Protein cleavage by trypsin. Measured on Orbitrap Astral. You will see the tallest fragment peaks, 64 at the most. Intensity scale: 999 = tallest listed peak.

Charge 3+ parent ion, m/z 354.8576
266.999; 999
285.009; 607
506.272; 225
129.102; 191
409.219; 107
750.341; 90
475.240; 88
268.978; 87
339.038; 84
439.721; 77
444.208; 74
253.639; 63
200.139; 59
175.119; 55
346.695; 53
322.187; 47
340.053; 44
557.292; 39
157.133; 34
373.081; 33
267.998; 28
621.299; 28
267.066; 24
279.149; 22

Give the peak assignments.
175.119  y1+ +R
322.187  y2+ +F
409.219  y3+ +S
506.272  y4+ +P
253.639  y4++
621.299  y5+ +D
750.341  y6+ +E
439.721  y7++ +K
475.240  y8++ +A
557.292  b5+
279.149  b5++
157.133  a2+
444.208  AKED internal

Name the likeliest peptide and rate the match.
LAKEDPSFR, 0.99

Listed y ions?
y1, y2, y3, y4, y5, y6, y7 and y8.

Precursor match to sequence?
The calculated value is m/z 354.8575, and the resulting error is +0.4 ppm.

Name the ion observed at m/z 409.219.
m/z 409.219 is identified as y3+, representing the last 3 residues (SFR), charge 1+.